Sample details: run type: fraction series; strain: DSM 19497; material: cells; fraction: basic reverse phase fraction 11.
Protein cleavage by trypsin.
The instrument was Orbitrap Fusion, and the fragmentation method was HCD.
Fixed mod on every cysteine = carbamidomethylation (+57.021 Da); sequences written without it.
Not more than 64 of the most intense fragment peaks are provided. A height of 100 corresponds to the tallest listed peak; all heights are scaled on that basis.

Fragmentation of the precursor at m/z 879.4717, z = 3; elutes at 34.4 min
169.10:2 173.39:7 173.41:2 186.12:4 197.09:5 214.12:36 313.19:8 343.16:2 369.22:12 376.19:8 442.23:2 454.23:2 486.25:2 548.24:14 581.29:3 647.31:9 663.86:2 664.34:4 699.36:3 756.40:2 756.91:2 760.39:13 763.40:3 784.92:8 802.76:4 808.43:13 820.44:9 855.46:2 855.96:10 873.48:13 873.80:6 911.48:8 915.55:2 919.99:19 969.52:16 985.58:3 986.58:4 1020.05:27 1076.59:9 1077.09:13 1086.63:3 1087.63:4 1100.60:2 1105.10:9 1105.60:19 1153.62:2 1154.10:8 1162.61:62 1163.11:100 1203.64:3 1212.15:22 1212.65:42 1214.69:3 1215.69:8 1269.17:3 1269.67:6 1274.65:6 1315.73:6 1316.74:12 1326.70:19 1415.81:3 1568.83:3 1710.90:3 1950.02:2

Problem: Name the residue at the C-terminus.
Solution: The residue is arginine (R).

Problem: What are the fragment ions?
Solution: {"a2": 186.12, "b2-NH3": 197.09, "b2": 214.12, "b3": 313.19, "y3": 376.19, "internal PENI": 454.23, "y5": 548.24, "b6-NH3": 581.29, "y6": 647.31, "y12²⁺": 663.86, "b7": 699.36, "y7": 760.39, "y15²⁺": 784.92, "y24³⁺": 808.43, "y16²⁺": 820.44, "y8-H2O": 855.46, "y17²⁺": 855.96, "y8": 873.48, "precursor-NH3³⁺": 873.80, "y18-NH3²⁺": 911.48, "y18²⁺": 919.99, "y19²⁺": 969.52, "y20²⁺": 1020.05, "y21²⁺": 1076.59, "y21²⁺ M+1": 1077.09, "y10": 1100.60, "y22²⁺": 1105.10, "y22²⁺ M+1": 1105.60, "y23-H2O²⁺": 1153.62, "y23-NH3²⁺": 1154.10, "y23²⁺": 1162.61, "y23²⁺ M+1": 1163.11, "y24-NH3²⁺": 1203.64, "y24²⁺": 1212.15, "y24²⁺ M+1": 1212.65, "y25²⁺": 1269.17, "y25²⁺ M+1": 1269.67, "y12": 1326.70, "y15": 1568.83, "y17": 1710.90}

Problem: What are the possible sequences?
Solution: VNVN[Deamidated]GLTVQAAGGKPENILLVGN[Deamidated]NSR (fairly high)